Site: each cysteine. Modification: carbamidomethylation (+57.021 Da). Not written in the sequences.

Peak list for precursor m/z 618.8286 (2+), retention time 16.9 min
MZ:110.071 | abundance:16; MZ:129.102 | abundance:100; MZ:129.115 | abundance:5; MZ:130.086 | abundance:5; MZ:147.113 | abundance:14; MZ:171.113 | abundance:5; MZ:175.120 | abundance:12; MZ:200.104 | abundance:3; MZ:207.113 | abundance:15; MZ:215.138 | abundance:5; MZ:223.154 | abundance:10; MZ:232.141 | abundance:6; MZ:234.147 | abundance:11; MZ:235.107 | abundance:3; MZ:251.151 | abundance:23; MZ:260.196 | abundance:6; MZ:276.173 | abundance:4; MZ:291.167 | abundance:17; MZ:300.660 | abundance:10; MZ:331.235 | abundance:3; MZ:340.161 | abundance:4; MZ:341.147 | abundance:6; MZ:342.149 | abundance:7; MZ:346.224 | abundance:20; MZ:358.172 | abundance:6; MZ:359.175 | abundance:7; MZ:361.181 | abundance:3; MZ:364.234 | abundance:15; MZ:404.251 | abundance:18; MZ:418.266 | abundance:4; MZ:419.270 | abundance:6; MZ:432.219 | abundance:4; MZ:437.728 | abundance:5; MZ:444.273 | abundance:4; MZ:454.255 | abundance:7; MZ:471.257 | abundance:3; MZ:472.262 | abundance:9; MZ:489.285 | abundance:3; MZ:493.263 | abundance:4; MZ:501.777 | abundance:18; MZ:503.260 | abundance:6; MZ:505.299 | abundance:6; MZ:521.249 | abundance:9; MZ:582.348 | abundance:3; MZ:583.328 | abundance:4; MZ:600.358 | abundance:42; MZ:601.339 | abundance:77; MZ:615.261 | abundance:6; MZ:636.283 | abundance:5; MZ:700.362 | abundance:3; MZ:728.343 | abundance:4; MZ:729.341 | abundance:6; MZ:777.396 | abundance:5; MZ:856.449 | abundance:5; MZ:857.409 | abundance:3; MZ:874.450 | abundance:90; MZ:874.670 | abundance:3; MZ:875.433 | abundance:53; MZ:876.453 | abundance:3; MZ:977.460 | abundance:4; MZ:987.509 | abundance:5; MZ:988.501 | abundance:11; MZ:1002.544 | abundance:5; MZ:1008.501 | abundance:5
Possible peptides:
1. SFKPTSEEALK: 99%
Modified residues: none | Molecular formula: C55H89N13O19 | Cleavages seen: 6 of 10 | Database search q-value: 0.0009 | Source protein: Regulator of G-protein signaling 3 (Rgs3, Q9DC04) | Residues: 827-837 | Order not fixed by the main ion series: S1-F2, T5-E8
Peaks accounted for: 129.10 y1-H2O; 130.09 y1-NH3; 147.11 y1; 207.11 a2; 235.11 b2; 260.20 y2; 331.24 y3; 437.73 y8 2+; 493.26 y9-NH3 2+; 501.78 y9 2+; 615.26 int. PTSEEA; 777.40 y7; 856.45 y8-H2O; 874.45 y8; 977.46 b9; 1002.54 y9

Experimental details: Taxon: Mus musculus. Conditions of this sample: material: primary myoblasts; genotype: floxed control (Tnf flox); time: 2 days differentiation; extract: cytoplasmic protein fraction. Proteins were cut into peptides with trypsin. The fragmentation method was HCD, and the measurements were made on Orbitrap Exploris 480.